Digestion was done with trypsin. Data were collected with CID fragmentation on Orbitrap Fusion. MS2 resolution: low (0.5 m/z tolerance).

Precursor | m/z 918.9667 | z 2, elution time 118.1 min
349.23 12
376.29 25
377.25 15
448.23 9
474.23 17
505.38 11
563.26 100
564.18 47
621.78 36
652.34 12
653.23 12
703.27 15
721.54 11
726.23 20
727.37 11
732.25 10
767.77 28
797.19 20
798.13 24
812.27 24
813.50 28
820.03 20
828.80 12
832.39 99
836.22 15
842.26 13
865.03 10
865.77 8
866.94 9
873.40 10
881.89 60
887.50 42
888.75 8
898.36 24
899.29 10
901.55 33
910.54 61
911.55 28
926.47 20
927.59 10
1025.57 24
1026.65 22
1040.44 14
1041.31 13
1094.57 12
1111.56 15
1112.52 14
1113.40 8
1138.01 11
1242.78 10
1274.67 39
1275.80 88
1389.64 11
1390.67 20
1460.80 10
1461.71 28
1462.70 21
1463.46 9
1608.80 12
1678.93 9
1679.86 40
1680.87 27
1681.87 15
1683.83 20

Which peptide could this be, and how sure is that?
[TMT6plex]-FADYAEVC[Carbamidomethyl]FEK[TMT6plex], probability 0.99

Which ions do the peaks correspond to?
376.29: y1+
505.38: y2+
652.34: y3+
911.55: y5+
1040.44: y6+
1111.56: y7+
1274.67: y8+
1389.64: y9+
1460.80: y10+
377.25: b1+
448.23: b2+
563.26: b3+
926.47: b6+
1025.57: b7+
1461.71: b10+
1094.57: y7-NH3+
349.23: a1+
564.18: b3+ isotope
927.59: b6+ isotope
1462.70: b10+ isotope

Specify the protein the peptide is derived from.
Beta-glucosidase 4 (PAPYR_3664, A0ABQ8URW1), residues 154 to 164.